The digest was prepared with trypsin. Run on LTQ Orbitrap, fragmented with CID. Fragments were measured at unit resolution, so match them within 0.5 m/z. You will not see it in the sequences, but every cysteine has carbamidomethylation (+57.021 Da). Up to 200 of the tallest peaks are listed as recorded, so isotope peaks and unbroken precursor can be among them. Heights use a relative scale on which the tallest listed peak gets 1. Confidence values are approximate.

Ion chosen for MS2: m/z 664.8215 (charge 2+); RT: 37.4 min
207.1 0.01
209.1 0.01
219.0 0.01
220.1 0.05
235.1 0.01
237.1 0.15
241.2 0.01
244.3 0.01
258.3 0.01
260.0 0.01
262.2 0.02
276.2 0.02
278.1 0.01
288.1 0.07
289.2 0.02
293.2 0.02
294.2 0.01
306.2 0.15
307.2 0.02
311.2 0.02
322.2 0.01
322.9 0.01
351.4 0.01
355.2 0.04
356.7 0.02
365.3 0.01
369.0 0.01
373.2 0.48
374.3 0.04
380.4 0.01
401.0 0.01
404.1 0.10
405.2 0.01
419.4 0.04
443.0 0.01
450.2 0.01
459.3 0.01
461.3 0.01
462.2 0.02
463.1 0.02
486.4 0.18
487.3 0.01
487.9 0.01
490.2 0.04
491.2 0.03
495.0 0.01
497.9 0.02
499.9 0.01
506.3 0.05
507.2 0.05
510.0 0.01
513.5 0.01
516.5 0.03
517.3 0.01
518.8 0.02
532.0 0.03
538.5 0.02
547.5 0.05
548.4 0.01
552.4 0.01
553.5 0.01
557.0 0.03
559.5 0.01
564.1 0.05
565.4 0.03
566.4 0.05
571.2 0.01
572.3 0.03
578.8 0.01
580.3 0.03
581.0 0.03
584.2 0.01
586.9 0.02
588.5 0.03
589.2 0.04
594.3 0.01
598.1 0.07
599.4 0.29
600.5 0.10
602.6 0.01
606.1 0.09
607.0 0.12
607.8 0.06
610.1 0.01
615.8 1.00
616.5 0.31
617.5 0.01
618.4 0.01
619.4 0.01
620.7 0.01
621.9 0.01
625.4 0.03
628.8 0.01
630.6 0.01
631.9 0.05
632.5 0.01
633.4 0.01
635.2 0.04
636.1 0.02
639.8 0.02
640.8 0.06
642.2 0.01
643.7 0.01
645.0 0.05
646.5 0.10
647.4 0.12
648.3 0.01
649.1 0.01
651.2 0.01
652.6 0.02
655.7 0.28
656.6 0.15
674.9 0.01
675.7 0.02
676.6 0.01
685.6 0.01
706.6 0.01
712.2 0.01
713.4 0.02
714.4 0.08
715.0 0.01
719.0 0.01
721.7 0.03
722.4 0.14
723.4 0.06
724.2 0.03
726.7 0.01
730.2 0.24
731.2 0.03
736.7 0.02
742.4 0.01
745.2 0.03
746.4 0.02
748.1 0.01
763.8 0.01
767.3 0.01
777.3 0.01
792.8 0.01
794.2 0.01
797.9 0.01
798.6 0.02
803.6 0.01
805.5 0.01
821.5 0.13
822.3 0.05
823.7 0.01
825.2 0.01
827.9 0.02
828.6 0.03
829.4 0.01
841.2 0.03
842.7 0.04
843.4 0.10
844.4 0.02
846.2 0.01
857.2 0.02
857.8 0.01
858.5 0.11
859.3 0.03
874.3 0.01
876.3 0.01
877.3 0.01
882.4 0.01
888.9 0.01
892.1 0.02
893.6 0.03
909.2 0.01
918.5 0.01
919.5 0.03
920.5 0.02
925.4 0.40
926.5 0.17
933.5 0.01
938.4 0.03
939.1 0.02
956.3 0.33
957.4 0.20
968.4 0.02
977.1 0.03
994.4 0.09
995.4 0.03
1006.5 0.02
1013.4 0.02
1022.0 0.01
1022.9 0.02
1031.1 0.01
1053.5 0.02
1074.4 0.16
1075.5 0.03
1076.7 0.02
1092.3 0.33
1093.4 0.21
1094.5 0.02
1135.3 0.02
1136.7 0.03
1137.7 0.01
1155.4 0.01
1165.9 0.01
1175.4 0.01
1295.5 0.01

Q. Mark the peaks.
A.
y3 373.2
y4 486.4
y5 599.4
y6 714.4
y7 828.6
y8 925.4
y9 1092.3
b2 237.1
b3 404.1
b6 730.2
b7 843.4
b8 956.3
y3-H2O 355.2
y9-H3PO4 994.4
y9-H2O 1074.4
b3-H3PO4 306.2
b5-NH3 598.1
b7-H3PO4 745.2
b8-H3PO4 858.5
b8-H2O 938.4
prec-H3PO4(2+) 615.8
prec-H2O(2+) 655.7
y3 M+1 374.3
b3 M+1 405.2
y4 M+1 487.3
y5 M+1 600.5
b6 M+1 731.2
b7-H3PO4 M+1 746.4
y7 M+1 829.4
b7 M+1 844.4
b8-H3PO4 M+1 859.3
y8 M+1 926.5
b8 M+1 957.4
y9-H3PO4 M+1 995.4
y9 M+1 1093.4

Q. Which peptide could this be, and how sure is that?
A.
1. VHS(+79.97)PNDLLPTR	0.99

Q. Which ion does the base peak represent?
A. m/z 615.8 is prec-H3PO4(2+): the whole peptide after loss of phosphoric acid.